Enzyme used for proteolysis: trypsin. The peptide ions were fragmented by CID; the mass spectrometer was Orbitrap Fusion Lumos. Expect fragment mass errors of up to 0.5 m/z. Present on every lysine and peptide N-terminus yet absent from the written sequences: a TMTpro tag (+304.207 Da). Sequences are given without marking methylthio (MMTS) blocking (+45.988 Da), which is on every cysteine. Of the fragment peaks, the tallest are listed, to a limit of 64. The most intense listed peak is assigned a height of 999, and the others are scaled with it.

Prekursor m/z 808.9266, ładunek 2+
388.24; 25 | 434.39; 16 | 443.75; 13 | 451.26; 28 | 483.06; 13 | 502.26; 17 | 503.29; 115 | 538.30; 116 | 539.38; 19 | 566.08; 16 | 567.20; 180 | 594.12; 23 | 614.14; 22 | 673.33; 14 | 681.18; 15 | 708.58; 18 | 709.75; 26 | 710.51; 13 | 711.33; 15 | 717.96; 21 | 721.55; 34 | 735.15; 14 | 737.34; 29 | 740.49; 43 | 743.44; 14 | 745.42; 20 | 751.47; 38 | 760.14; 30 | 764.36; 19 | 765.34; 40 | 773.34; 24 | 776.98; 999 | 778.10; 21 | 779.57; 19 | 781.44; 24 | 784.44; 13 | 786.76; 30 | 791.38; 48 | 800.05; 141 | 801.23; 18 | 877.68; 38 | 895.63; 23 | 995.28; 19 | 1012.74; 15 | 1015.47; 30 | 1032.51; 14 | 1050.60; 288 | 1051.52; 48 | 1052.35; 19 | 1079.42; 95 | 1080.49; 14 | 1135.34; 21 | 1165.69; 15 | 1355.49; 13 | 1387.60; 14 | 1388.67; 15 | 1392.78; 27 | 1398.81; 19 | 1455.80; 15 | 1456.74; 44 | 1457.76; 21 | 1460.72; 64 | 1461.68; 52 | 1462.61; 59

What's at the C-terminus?
Lysine, symbol K.

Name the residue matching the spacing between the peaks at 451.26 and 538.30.
The residue mass of serine (S) is 87.03, which matches the gap of 87.04.

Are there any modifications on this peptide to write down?
Yes, oxidation on M1.

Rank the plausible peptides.
M(+15.99)DPNVSDSK
Certainty: near certain

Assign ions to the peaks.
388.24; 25 unassigned | 434.39; 16 unassigned | 443.75; 13 unassigned | 451.26; 28 y(1) | 483.06; 13 unassigned | 502.26; 17 unassigned | 503.29; 115 unassigned | 538.30; 116 y(2) | 539.38; 19 y(2) iso1 | 566.08; 16 unassigned | 567.20; 180 b(2) | 594.12; 23 unassigned | 614.14; 22 unassigned | 673.33; 14 unassigned | 681.18; 15 unassigned | 708.58; 18 unassigned | 709.75; 26 unassigned | 710.51; 13 unassigned | 711.33; 15 unassigned | 717.96; 21 unassigned | 721.55; 34 unassigned | 735.15; 14 unassigned | 737.34; 29 unassigned | 740.49; 43 y(4) | 743.44; 14 unassigned | 745.42; 20 unassigned | 751.47; 38 unassigned | 760.14; 30 unassigned | 764.36; 19 unassigned | 765.34; 40 unassigned | 773.34; 24 unassigned | 776.98; 999 unassigned | 778.10; 21 unassigned | 779.57; 19 unassigned | 781.44; 24 unassigned | 784.44; 13 unassigned | 786.76; 30 unassigned | 791.38; 48 unassigned | 800.05; 141 prec-H2O++ | 801.23; 18 unassigned | 877.68; 38 unassigned | 895.63; 23 unassigned | 995.28; 19 unassigned | 1012.74; 15 unassigned | 1015.47; 30 unassigned | 1032.51; 14 unassigned | 1050.60; 288 y(7) | 1051.52; 48 unassigned | 1052.35; 19 unassigned | 1079.42; 95 b(7) | 1080.49; 14 b(7) iso1 | 1135.34; 21 unassigned | 1165.69; 15 unassigned | 1355.49; 13 unassigned | 1387.60; 14 unassigned | 1388.67; 15 unassigned | 1392.78; 27 unassigned | 1398.81; 19 unassigned | 1455.80; 15 unassigned | 1456.74; 44 unassigned | 1457.76; 21 unassigned | 1460.72; 64 unassigned | 1461.68; 52 unassigned | 1462.61; 59 unassigned

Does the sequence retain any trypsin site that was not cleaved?
Missed cleavages: none.

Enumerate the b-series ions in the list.
b2 and b7.